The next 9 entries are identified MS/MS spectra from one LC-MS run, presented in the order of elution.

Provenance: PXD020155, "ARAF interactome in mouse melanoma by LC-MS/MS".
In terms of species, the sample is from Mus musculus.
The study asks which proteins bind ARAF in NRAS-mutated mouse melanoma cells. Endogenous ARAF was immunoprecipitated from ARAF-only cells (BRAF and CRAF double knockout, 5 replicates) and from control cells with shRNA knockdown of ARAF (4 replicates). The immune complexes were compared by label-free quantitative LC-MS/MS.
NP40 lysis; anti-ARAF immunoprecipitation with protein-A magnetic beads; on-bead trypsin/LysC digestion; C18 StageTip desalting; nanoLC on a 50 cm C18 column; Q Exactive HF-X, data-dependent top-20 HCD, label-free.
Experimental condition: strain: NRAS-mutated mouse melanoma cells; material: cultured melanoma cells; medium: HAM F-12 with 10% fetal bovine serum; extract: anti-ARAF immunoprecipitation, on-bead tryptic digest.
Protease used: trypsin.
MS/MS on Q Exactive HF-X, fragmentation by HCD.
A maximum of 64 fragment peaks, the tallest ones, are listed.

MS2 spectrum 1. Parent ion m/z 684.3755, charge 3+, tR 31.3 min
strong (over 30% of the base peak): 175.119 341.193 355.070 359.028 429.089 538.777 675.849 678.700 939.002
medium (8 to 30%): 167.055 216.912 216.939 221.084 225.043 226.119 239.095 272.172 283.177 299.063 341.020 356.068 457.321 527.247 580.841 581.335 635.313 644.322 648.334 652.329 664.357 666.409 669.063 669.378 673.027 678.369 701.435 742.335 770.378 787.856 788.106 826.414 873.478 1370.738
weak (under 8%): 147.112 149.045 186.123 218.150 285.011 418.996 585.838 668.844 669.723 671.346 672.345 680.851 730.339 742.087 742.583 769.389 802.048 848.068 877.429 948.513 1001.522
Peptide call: VGRRPDQQLQGDGKLIDR (90%)
Elemental formula: C85H147N31O28
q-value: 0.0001
Taxon: Mus musculus
Fragment matches: 175.119 [y1]; 701.435 [y6]; 873.478 [y8]; 1370.738 [y12]; 341.193 [b6^2+]; 675.849 [b12^2+]; 939.002 [b17^2+]; 664.357 [b6-17]; 678.369 [parent-18^3+]; 678.700 [parent-17^3+]

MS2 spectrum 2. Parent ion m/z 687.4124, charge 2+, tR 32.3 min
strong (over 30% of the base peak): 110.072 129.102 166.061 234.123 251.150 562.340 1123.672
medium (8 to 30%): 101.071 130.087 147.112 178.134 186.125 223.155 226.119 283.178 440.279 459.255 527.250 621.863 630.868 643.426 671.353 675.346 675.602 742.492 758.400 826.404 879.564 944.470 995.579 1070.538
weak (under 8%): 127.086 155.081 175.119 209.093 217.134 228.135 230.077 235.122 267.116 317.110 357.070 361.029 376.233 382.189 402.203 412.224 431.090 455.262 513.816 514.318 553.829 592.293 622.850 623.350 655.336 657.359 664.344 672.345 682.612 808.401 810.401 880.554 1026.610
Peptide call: LHPFHVIRINK (99%)
Elemental formula: C65H104N20O13
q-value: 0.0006
Fragment matches: 147.112 [y1]; 643.426 [y5]; 742.492 [y6]; 440.279 [y7^2+]; 1026.610 [y8]; 513.816 [y8^2+]; 1123.672 [y9]; 562.340 [y9^2+]; 630.868 [y10^2+]; 251.150 [b2]; 129.102 [y1-18]; 130.087 [y1-17]; 553.829 [y9-17^2+]; 223.155 [a2]; 228.135 [int. IN]; 382.189 [int. HPF]; 110.072 [imm(H)]; 514.318 [y8^2+ 13C]

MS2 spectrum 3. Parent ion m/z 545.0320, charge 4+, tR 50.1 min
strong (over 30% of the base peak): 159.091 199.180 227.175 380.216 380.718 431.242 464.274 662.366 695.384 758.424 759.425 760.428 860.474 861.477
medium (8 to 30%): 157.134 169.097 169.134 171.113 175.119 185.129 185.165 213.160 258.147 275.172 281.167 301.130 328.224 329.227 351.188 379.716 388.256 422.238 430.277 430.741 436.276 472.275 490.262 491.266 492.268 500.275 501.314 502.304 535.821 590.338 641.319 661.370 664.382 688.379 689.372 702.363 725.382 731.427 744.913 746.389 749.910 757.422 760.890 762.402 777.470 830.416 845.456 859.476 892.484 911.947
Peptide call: AAIVYHTKEM[Oxidation]ESIWNLQK (90%)
Elemental formula: C98H153N25O29S
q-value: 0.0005
Taxon: Mus musculus
Fragment matches: 275.172 [y2]; 388.256 [y3]; 502.304 [y4]; 688.379 [y5]; 830.416 [y13^2+]; 911.947 [y14^2+]; 641.319 [y15^3+]; 258.147 [y2-17]; 702.363 [y11-18^2+]; 159.091 [imm(W)]
Likely co-fragmented peptide: GRHIPVAWENKDIYAAAIR [z=4] - 175.119 [y1]; 351.188 [b3]; 430.277 [y4]; 464.274 [b4]; 501.314 [y5]; 664.382 [y6]

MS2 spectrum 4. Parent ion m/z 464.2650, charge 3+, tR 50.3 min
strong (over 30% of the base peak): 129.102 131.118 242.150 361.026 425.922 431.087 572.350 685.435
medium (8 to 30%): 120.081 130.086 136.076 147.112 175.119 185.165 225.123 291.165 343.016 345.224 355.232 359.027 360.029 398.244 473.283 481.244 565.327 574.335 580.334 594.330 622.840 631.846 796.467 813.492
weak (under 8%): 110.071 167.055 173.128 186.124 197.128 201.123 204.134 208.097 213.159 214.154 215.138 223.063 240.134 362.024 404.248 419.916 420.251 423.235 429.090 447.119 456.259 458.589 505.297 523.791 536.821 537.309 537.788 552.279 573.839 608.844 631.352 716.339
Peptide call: DQREYLRLLGK (90%)
Elemental formula: C61H103N19O18
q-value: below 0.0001
Taxon: Mus musculus
Fragment matches: 147.112 [y1]; 204.134 [y2]; 425.922 [y10^3+]; 481.244 [b7^2+]; 537.788 [b8^2+]; 594.330 [b9^2+]; 622.840 [b10^2+]; 129.102 [y1-18]; 130.086 [y1-17]; 186.124 [y2-18]; 458.589 [parent-17^3+]; 136.076 [imm(Y)]
Likely co-fragmented peptide: LQLVQGIR [z=2] - 175.119 [y1]; 242.150 [b2]; 345.224 [y3]; 355.232 [b3]; 473.283 [y4]; 572.350 [y5]; 685.435 [y6]; 813.492 [y7]

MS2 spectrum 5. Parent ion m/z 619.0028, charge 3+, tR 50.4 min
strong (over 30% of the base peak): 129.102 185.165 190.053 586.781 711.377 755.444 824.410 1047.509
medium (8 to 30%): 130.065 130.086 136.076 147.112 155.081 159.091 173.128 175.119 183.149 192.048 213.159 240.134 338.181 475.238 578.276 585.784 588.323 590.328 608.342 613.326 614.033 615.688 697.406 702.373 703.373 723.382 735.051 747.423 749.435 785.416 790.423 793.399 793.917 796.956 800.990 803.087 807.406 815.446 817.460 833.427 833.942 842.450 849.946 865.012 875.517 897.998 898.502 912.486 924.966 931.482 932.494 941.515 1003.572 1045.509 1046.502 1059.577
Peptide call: RIPGTDRFPGINENLR (90%)
Elemental formula: C80H131N27O24
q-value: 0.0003
Taxon: Mus musculus
Fragment matches: 175.119 [y1]; 815.446 [y7]; 912.486 [y8]; 1059.577 [y9]; 608.342 [y10^2+]; 793.399 [y14^2+]; 849.946 [y15^2+]; 613.326 [parent-17^3+]

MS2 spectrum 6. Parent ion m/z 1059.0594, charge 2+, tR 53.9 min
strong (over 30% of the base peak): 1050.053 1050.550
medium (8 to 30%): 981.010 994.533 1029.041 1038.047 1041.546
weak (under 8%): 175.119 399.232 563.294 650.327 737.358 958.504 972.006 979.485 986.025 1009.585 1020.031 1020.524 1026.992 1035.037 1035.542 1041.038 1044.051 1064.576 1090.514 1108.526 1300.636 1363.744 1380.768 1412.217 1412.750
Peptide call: ELRAAQLAREIESSPQYR (90%)
Elemental formula: C90H149N29O30
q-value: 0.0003
Taxon: Mus musculus
Fragment matches: 175.119 [y1]; 563.294 [y4]; 650.327 [y5]; 737.358 [y6]; 979.485 [y8]; 1108.526 [y9]; 994.533 [y17^2+]; 399.232 [b3]; 1009.585 [b9]; 1380.768 [b12]; 972.006 [b17^2+]; 1090.514 [y9-18]; 986.025 [y17-17^2+]; 1363.744 [b12-17]; 1050.053 [parent-18^2+]; 1050.550 [parent-17^2+]

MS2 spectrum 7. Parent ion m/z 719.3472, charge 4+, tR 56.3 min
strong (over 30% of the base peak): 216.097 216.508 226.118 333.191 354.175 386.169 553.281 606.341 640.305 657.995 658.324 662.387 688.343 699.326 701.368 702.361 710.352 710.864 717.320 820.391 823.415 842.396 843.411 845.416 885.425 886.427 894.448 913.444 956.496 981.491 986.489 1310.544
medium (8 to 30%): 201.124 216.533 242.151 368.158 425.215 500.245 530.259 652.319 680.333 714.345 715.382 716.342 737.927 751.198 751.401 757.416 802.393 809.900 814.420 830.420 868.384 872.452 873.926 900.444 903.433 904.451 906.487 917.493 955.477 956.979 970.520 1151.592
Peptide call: NTSTINNGTPQQAQSMAATIKPGDDWK (90%)
Elemental formula: C120H192N36O44S
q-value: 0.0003
Taxon: Mus musculus
Fragment matches: 333.191 [y2]; 717.320 [y6]; 845.416 [y7]; 710.352 [y13^2+]; 809.900 [y15^2+]; 873.926 [y16^2+]; 986.489 [y18^2+]; 657.995 [y18^3+]; 216.097 [b2]; 903.433 [b9]; 658.324 [y12-17^2+]; 386.169 [b4-18]; 354.175 [int. PQQ]; 425.215 [int. PQQA]; 640.305 [int. PQQAQS]

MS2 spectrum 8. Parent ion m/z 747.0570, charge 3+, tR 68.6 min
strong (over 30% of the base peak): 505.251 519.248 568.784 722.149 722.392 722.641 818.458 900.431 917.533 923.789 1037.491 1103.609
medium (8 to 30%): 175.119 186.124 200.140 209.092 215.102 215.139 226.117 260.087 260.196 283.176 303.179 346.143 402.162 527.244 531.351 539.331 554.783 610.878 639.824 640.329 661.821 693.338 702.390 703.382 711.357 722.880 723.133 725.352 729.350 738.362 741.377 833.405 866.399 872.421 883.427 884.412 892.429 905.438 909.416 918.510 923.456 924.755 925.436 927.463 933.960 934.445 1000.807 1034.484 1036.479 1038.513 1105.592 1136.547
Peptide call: [Acetyl]-ATASARWNHVWVGTETGILK (99%)
Elemental formula: C101H155N29O29
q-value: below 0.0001
Taxon: Mus musculus
Fragment matches: 260.196 [y2]; 531.351 [y5]; 818.458 [y8]; 917.533 [y9]; 1103.609 [y10]; 215.102 [b2]; 900.431 [b8]; 1037.491 [b9]; 519.248 [b9^2+]; 1136.547 [b10]; 568.784 [b10^2+]; 661.821 [b11^2+]; 711.357 [b12^2+]; 905.438 [b16^2+]; 925.436 [b17-17^2+]; 1038.513 [b19-17^2+]; 741.377 [parent-17^3+]

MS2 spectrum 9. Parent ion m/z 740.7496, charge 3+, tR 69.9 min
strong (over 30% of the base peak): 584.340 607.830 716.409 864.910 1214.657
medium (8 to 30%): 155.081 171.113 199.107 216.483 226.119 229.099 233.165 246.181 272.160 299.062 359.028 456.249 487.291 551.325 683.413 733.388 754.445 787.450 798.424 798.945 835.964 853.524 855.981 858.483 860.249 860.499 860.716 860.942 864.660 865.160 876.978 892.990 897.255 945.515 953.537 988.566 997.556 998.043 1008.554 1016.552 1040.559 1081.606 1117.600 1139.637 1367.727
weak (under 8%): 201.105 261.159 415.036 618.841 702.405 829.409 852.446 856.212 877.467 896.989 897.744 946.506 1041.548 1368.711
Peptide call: SAILEATPKEVPMVAVPPVGSK (90%)
Elemental formula: C100H170N24O30S
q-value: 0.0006
Taxon: Mus musculus
Fragment matches: 487.291 [y5]; 584.340 [y6]; 683.413 [y7]; 754.445 [y8]; 853.524 [y9]; 1081.606 [y11]; 272.160 [b3]; 1040.559 [b10]; 1139.637 [b11]; 618.841 [b12^2+]; 1367.727 [b13]; 858.483 [b17-18^2+]; 456.249 [int. TPKE]